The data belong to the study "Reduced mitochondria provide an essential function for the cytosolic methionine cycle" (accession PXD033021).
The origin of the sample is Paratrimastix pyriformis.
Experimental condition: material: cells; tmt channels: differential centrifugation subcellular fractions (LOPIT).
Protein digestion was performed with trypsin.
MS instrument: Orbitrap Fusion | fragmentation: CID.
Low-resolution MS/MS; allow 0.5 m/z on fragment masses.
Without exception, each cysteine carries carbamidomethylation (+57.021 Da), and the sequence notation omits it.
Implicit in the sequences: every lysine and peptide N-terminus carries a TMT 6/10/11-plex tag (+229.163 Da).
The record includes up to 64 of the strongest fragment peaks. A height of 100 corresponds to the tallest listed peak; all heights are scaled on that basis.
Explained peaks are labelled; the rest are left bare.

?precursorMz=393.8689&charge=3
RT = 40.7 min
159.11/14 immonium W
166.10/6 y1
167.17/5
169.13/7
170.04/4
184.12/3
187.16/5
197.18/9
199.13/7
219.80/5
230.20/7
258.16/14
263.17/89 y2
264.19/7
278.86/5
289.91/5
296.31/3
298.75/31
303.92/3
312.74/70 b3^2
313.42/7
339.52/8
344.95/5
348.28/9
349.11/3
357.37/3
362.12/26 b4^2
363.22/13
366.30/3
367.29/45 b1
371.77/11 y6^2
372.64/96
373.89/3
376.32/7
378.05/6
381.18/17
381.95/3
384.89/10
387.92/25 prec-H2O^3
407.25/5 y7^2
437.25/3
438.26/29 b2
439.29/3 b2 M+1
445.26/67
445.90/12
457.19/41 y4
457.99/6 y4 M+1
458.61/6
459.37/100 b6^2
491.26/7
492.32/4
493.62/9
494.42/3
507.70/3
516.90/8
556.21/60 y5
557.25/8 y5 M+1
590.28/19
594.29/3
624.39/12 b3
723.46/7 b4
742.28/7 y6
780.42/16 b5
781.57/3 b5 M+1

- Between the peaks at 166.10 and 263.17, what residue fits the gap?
  The residue mass of proline (P) is 97.05, which matches the gap of 97.07.

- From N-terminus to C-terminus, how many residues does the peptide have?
  It contains 8 residues.

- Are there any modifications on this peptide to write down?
  Yep: oxidation on M8.

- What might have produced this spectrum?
  HAWVGHPM[Oxidation] [0.99]